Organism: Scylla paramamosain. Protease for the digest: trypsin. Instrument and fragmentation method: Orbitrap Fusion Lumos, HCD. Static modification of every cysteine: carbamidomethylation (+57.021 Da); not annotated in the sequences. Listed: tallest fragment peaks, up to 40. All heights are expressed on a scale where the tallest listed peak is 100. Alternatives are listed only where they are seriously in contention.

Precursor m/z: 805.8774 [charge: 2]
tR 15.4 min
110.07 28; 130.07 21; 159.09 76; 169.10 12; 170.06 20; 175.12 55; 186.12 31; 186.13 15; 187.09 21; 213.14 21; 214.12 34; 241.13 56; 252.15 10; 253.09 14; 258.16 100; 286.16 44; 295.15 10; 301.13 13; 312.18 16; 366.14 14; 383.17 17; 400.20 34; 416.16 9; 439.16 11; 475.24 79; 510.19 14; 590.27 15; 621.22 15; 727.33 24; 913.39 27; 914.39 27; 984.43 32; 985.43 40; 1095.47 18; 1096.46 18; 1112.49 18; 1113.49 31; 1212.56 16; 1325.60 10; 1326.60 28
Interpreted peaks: 175.12 (y1), 312.18 (y2), 475.24 (y3), 590.27 (y4), 727.33 (y5), 913.39 (y7), 984.43 (y8), 1112.49 (y9), 1325.60 (y11), 286.16 (b2), 400.20 (b3), 295.15 (y2-NH3), 1095.47 (y9-NH3), 383.17 (b3-NH3), 258.16 (a2), 186.12 (VN-CO internal), 214.12 (VN internal), 253.09 (HD internal), 301.13 (YH internal), 416.16 (HDY internal), 439.16 (GEHD internal), 110.07 (Imm-H), 159.09 (Imm-W), 914.39 (y7 iso1), 1096.46 (y9-NH3 iso1)
Proposed sequence: WVNVQAGEHDYHR, probability 99%
Elemental formula: C71H99N23O21 | Intensity explained: 69% | Cleavages seen: 10 of 12 | Precursor neutral mass: 1609.740 Da | Termini: one end was not made by the enzyme | Residues whose order the peaks leave open: W1-V2, G7-E8